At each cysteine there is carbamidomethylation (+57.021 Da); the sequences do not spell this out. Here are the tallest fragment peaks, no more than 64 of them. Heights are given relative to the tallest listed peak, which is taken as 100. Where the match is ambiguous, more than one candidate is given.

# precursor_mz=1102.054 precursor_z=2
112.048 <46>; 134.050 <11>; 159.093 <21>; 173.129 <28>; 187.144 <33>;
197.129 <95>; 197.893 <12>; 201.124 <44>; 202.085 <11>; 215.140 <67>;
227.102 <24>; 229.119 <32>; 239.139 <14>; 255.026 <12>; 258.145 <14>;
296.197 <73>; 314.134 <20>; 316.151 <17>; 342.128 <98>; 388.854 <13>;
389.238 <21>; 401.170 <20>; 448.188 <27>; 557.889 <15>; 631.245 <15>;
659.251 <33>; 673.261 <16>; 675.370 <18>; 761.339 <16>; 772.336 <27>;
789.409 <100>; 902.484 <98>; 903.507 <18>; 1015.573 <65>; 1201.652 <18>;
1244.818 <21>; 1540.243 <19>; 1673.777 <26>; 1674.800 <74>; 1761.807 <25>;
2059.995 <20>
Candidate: LTVESPEDMWILNSAQLEK
Certainty: high, 90%
Other contenders: none
Elemental formula: C97H155N23O33S | Theoretical neutral mass: 2202.0878 Da | Share of listed intensity explained: 69% | Neutral mass: 2202.093 Da | Stretches of unproven order: L1-T2, V3-M9, S14-Q16, L17-K19
Fragment ions:
112.048 <46> unassigned; 134.050 <11> unassigned; 159.093 <21> imm. W; 173.129 <28> int(TV-CO); 187.144 <33> a2;
197.129 <95> b2-H2O; 197.893 <12> unassigned; 201.124 <44> int(TV); 202.085 <11> unassigned; 215.140 <67> b2;
227.102 <24> int(PE); 229.119 <32> int(VE); 239.139 <14> unassigned; 255.026 <12> unassigned; 258.145 <14> y2-H2O;
296.197 <73> b3-H2O; 314.134 <20> int(ESP); 316.151 <17> int(VES); 342.128 <98> int(PED); 388.854 <13> unassigned;
389.238 <21> y3; 401.170 <20> unassigned; 448.188 <27> unassigned; 557.889 <15> unassigned; 631.245 <15> unassigned;
659.251 <33> int(PEDMW); 673.261 <16> unassigned; 675.370 <18> y6; 761.339 <16> unassigned; 772.336 <27> int(PEDMWI);
789.409 <100> y7; 902.484 <98> y8; 903.507 <18> unassigned; 1015.573 <65> y9; 1201.652 <18> y10;
1244.818 <21> unassigned; 1540.243 <19> unassigned; 1673.777 <26> unassigned; 1674.800 <74> unassigned; 1761.807 <25> unassigned;
2059.995 <20> unassigned

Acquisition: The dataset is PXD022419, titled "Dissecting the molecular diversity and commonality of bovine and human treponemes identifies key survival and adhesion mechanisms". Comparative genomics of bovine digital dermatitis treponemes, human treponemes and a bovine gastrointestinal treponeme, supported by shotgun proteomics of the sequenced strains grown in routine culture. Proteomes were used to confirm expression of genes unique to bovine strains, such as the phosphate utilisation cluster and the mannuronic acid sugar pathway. Sample conditions: organism: Treponema pedis; material: cell pellet. Protein digestion was performed with trypsin. Acquired on Q Exactive.